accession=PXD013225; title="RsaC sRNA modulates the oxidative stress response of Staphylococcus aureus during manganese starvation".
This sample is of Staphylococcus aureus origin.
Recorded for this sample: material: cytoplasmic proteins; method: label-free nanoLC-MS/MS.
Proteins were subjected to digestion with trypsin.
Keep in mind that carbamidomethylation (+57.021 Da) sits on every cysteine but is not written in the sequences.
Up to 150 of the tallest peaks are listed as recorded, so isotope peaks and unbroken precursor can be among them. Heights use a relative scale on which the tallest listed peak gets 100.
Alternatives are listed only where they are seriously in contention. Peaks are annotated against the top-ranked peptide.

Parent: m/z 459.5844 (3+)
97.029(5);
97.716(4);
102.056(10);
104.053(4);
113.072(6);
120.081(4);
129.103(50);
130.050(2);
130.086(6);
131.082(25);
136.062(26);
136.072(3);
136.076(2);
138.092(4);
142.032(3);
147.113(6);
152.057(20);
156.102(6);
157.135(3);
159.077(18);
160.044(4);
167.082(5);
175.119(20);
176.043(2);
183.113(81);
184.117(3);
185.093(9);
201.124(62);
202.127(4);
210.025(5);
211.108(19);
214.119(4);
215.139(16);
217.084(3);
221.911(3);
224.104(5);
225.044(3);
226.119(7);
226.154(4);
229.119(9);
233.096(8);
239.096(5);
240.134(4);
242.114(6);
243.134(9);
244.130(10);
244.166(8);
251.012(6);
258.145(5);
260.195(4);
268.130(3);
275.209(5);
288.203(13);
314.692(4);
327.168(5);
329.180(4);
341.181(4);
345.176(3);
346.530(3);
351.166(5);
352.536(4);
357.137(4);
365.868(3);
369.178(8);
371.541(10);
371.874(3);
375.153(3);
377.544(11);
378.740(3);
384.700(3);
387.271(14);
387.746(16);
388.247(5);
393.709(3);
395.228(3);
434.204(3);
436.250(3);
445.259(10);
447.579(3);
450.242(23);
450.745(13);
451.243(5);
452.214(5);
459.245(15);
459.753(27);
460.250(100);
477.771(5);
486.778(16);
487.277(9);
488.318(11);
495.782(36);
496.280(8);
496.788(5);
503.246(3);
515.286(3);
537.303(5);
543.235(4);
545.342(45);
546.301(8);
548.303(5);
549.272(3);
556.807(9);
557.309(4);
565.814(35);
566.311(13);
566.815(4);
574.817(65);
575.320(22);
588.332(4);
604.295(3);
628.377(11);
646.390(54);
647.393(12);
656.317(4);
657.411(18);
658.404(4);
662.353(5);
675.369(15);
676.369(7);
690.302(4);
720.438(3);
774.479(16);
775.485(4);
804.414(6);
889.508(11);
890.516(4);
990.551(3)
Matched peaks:
175.119 → y1 +R
288.203 → y2 +I
387.271 → y3 +V
488.318 → y4 +T
545.342 → y5 +G
646.390 → y6 +T
774.479 → y7 +K
387.746 → y7^2+
889.508 → y8 +D
445.259 → y8^2+
990.551 → y9 +T
495.782 → y9^2+
546.301 → y10^2+ +T
574.817 → y11^2+ +G
229.119 → b2 +EV
628.377 → y6-H2O
314.692 → y6-H2O^2+
378.740 → y7-H2O^2+
436.250 → y8-H2O^2+
486.778 → y9-H2O^2+
537.303 → y10-H2O^2+
565.814 → y11-H2O^2+
211.108 → b2-H2O
268.130 → b3-H2O
369.178 → b4-H2O
102.056 → a1
201.124 → a2
258.145 → a3
131.082 → internal GT-CO
159.077 → internal GT
217.084 → internal TD
244.130 → internal DK
327.168 → internal TDK-H2O
345.176 → internal TDK
375.153 → internal GTTD
202.127 → a2 iso1
388.247 → y7^2+ iso1
487.277 → y9-H2O^2+ iso1
496.280 → y9^2+ iso1
566.311 → y11-H2O^2+ iso1
566.815 → y11-H2O^2+ iso2
575.320 → y11^2+ iso1
647.393 → y6 iso1
775.485 → y7 iso1
890.516 → y8 iso1
Suggested sequence: EVGTTDKTGTVIR (99%)
Modified residues: none | Elemental formula: C57H101N17O22 | Calculated mass: 1375.7307 Da | Intensity explained: 48% | Bonds covered: 11 of 12 | Observed mass: 1375.731 Da | Order not fixed by the main ion series: E1-V2